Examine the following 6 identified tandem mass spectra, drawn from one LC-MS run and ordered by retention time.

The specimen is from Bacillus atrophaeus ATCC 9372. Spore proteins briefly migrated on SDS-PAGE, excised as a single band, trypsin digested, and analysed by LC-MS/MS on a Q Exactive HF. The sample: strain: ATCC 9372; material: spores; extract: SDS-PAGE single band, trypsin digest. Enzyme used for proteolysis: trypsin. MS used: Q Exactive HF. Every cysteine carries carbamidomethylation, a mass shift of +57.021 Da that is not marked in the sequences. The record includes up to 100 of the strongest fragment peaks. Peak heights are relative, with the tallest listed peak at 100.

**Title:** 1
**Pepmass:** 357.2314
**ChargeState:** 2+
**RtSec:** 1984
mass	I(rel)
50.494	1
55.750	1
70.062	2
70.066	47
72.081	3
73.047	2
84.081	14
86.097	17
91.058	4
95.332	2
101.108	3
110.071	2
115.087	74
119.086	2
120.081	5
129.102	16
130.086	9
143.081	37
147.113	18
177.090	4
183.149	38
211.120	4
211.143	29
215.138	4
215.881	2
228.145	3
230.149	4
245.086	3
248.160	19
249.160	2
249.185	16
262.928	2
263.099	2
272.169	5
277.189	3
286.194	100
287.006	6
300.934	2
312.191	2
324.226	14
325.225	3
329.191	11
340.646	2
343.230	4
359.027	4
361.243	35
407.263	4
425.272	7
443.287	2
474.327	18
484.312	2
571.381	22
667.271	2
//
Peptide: AAPILTK
Probability correct: 99%
Source protein: 6-phosphogluconate dehydrogenase, decarboxylating (BATR1942_18025, A0ABN3ZG45)
Protein's organism: Bacillus atrophaeus
Order taken from the database: none
Fragment matches: y5 2+ at 286.194; a2 at 115.087; imm P at 70.066; int. PI-CO at 183.149; b2 at 143.081; y3 at 361.243; int. PI at 211.143; y5 at 571.381; y2 at 248.160; y4 at 474.327; y1 at 147.113; imm L/I at 86.097; y1-H2O at 129.102; imm K-NH3 at 84.081; int. PIL at 324.226; y1-NH3 at 130.086; int. PILT at 425.272; y2-H2O at 230.149; y3-H2O at 343.230; int. LT at 215.138; y5-H2O 2+ at 277.189; imm K at 101.108

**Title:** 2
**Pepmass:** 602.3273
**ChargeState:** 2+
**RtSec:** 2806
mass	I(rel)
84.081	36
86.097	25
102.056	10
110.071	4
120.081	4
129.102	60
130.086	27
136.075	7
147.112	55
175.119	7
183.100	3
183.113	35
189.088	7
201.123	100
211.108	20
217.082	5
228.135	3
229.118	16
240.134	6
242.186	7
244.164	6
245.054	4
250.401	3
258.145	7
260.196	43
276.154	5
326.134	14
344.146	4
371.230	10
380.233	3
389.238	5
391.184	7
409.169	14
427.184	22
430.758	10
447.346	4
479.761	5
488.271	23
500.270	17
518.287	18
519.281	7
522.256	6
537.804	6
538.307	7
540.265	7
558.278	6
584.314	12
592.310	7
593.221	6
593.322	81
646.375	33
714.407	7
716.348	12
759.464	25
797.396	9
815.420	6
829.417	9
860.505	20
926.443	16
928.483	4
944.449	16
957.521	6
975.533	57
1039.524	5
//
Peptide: EVDTLKEELK
Probability correct: 99%
Source protein: DNA-directed RNA polymerase subunit beta' (rpoC, A0ABM5M3F4)
Protein's organism: Bacillus atrophaeus
Order taken from the database: none
Fragment matches: a2 at 201.123; p-H2O 2+ at 593.322; y1-H2O at 129.102; y8 at 975.533; y1 at 147.112; y2 at 260.196; imm K-NH3 at 84.081; y5 at 646.375; y1-NH3 at 130.086; imm L/I at 86.097; y6 at 759.464; y8 2+ at 488.271; b4-H2O at 427.184; b2-H2O at 211.108; y7 at 860.505; y4 at 518.287; y4-H2O at 500.270; b8 at 944.449; b2 at 229.118; b8-H2O at 926.443; b3-H2O at 326.134; y7 2+ at 430.758; y3-H2O at 371.230; a1 at 102.056; b7-H2O at 797.396; int. DT-CO at 189.088; int. KE at 258.145; y9 2+ 13C at 538.307; b5-H2O at 540.265; y2-H2O at 242.186; b7 at 815.420; y9 2+ at 537.804; int. KE-H2O at 240.134; y8-H2O at 957.521; b5 at 558.278; int. DT at 217.082; y8-NH3 2+ at 479.761; y3 at 389.238; b9-H2O at 1039.524; b3 at 344.146; y6 2+ at 380.233

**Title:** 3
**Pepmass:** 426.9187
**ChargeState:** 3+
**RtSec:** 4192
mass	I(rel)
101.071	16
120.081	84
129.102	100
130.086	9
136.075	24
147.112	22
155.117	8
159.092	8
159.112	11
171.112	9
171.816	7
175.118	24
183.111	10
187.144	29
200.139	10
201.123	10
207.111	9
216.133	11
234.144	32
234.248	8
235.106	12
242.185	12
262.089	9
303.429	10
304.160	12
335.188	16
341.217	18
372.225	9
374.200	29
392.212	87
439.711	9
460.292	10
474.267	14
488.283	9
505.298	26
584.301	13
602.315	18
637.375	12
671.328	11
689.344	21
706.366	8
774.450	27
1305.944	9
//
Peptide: LKLAFSNIGTSK
Probability correct: 99%
Source protein: Acyl-CoA dehydrogenase (BATR1942_02810, A0ABM5LUK9)
Protein's organism: Bacillus atrophaeus
Order taken from the database: L1-K2, L3-F5, S6-N7
Fragment matches: y1-H2O at 129.102; y4 at 392.212; imm F at 120.081; y2 at 234.144; y4-H2O at 374.200; b7 at 774.450; y5 at 505.298; y1 at 147.112; y7-NH3 at 689.344; y6-NH3 at 602.315; y3 at 335.188; b2 at 242.185; int. FS at 235.106; y2-H2O at 216.133; int. KLAF at 460.292; y1-NH3 at 130.086; int. IG at 171.112; int. FS-CO at 207.111; y3-H2O 2+ at 159.092; y7 at 706.366

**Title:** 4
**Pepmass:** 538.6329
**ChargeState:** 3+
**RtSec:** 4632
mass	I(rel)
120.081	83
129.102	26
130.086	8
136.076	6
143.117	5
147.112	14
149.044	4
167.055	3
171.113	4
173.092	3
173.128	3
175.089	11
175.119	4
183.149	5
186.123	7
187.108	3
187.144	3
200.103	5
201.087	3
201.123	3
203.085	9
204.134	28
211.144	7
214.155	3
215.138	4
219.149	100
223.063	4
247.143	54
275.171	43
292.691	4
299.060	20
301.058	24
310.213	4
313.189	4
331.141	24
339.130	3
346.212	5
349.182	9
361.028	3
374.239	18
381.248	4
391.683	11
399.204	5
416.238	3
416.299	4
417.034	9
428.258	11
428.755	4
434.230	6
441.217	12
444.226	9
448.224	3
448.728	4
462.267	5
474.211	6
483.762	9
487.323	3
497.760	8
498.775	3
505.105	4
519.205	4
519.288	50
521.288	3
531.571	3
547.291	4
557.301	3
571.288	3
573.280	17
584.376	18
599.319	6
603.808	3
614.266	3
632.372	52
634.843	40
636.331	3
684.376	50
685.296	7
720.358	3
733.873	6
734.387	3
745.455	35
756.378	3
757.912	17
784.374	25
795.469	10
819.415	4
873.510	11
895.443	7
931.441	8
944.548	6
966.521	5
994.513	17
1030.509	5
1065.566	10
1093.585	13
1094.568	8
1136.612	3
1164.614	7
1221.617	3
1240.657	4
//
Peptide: VFVAMRDPNPLVAGK
Probability correct: 99%
Source protein: Riboflavin biosynthesis protein RibD (BATR1942_09520, A0ABN3ZES1)
Protein's organism: Bacillus atrophaeus
Order taken from the database: M5-D7, P8-N9
Fragment matches: a2 at 219.149; imm F at 120.081; b2 at 247.143; y13 2+ at 684.376; y3 at 275.171; y12 2+ at 634.843; y2 at 204.134; y1-H2O at 129.102; y4 at 374.239; y6 at 584.376; y14 2+ at 757.912; y1 at 147.112; int. AM-CO at 175.089; y8 at 795.469; int. AM at 203.085; y1-NH3 at 130.086; int. PL at 211.144; y2-H2O at 186.123; int. AMRD at 474.211; y11 2+ at 599.319; int. PL-CO at 183.149; int. VA-CO at 143.117; b3 at 346.212; b9 at 1030.509; y6 2+ at 292.691; b7 at 819.415; b11 at 1240.657; int. VA at 171.113; int. PLVA at 381.248; int. PLV at 310.213; y5 at 487.323; b14 2+ at 734.387; y2-NH3 at 187.108

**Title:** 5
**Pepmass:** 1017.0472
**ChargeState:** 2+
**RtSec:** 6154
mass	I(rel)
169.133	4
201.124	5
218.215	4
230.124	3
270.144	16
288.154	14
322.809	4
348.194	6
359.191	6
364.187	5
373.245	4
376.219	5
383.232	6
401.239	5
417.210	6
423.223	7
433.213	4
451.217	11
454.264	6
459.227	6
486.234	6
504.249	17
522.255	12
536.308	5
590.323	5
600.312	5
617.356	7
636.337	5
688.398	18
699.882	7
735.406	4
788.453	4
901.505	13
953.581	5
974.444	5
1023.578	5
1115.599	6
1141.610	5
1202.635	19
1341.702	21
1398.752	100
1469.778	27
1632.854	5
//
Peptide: ISSLYAPVSVDNVALQTGAK
Probability correct: 99%
Source protein: Na+ exporter (ABC permease) (BATR1942_02575, A0ABM5LUD2)
Protein's organism: Bacillus atrophaeus
Order taken from the database: I1-S2, P7-V8, V10-D11, N12-V13, L15-Q16, T17-K20
Fragment matches: y14 at 1398.752; y15 at 1469.778; y12 at 1202.635; y7 at 688.398; b3-H2O at 270.144; b3 at 288.154; y9 at 901.505; int. SSLY at 451.217; y6 at 617.356; y14 2+ at 699.882; b4-H2O at 383.232; y11 at 1115.599; y4-NH3 at 359.191; int. SLY at 364.187; y16 at 1632.854; y4 at 376.219; b4 at 401.239; b2 at 201.124; a4 at 373.245; y15 2+ at 735.406

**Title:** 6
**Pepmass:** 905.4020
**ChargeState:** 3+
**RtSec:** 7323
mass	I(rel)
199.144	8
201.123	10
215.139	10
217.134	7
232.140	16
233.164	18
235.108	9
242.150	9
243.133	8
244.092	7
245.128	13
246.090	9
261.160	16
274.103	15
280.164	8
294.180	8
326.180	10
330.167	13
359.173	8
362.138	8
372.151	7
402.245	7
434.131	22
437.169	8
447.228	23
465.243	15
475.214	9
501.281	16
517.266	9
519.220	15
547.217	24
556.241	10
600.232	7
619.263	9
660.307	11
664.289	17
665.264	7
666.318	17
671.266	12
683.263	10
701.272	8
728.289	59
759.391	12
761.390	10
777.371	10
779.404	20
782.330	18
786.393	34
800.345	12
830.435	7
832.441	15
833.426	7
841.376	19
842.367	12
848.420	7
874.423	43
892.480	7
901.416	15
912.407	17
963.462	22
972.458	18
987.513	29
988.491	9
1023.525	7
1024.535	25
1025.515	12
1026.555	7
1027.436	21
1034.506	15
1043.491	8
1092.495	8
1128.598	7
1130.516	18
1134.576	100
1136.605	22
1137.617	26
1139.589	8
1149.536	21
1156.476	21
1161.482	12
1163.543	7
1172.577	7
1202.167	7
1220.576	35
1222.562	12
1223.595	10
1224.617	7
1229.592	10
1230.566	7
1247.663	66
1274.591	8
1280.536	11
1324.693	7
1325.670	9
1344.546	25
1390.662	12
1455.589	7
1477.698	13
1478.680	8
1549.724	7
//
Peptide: SGEYYTVLTDIQGMEDALGDM(+15.99)DFK
Probability correct: 99%
Source protein: Polyribonucleotide nucleotidyltransferase (pnp, A0ABM5LWP3)
Protein's organism: Bacillus atrophaeus
Order taken from the database: S1-E3, L8-Q12, G13-M14, M21-D22, F23-K24
Fragment matches: y6 at 728.289; y12 at 1344.546; y9 at 1027.436; y10 at 1156.476; y7 at 841.376; y20-H2O 2+ at 1130.516; b7-H2O at 782.330; y6-CH4SO at 664.289; y8 at 912.407; b3 at 274.103; y5 at 671.266; b7 at 800.345; y12-CH4SO at 1280.536; y4 at 556.241; b6-H2O at 683.263; y7-CH4SO at 777.371; y2 at 294.180; b6 at 701.272; b4 at 437.169; b5 at 600.232; y13-NH3 at 1455.589
Further peaks fit a co-eluting peptide: FLASGIADAMATWVEAR, charge 2, m/z 904.95; its peaks: b2 at 261.160; y6 at 761.390; y8 at 963.462; y9 at 1034.506; y10 at 1149.536; y11 at 1220.576; y14 at 1477.698